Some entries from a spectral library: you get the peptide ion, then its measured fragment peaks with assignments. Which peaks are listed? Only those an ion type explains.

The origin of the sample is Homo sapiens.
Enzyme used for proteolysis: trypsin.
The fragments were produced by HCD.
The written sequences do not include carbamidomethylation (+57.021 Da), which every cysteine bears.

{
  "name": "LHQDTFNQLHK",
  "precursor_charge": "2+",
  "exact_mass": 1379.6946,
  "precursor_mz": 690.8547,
  "mz_array": [110.071,120.081,129.102,130.086,147.112,223.155,233.139,243.108,251.150,266.124,266.160,284.171,361.197,362.180,379.207,381.151,397.256,492.729,494.235,508.289,525.314,556.777,557.273,565.782,577.271,595.284,609.289,625.306,625.804,634.311,639.353,681.848,682.343,724.340,742.353,786.425,856.392,869.461,870.453,887.471,956.457,966.444,967.429,984.456,1002.497,1069.537,1079.522,1080.511,1097.532,1112.547,1113.534,1130.557],
  "intensity_array": [29,1,2,2,4,20,2,1,100,5,11,20,2,2,18,3,5,1,5,1,3,2,4,2,1,2,1,4,5,35,4,5,10,1,2,4,4,1,1,10,2,2,5,13,20,1,1,2,9,8,26,30],
  "label": ["Imm-H","Imm-F","y1-H2O","y1-NH3","y1","a2","b2-H2O","internal NQ","b2","internal HQ","y2-H2O","y2","b3-H2O","b3-NH3","b3","internal HQD","y3","b8++","b4","y4-NH3","y4","y9-H2O++","y9-NH3++","y9++","b5-H2O","b5","b10-NH3++","y10-H2O++","y10-NH3++","y10++","y5","precursor-H2O++","precursor-NH3++","b6-H2O","b6","y6","b7","y7-H2O","y7-NH3","y7","a8","b8-H2O","b8-NH3","b8","y8","a9","b9-H2O","b9-NH3","b9","y9-H2O","y9-NH3","y9"]
}
P(correct): 99%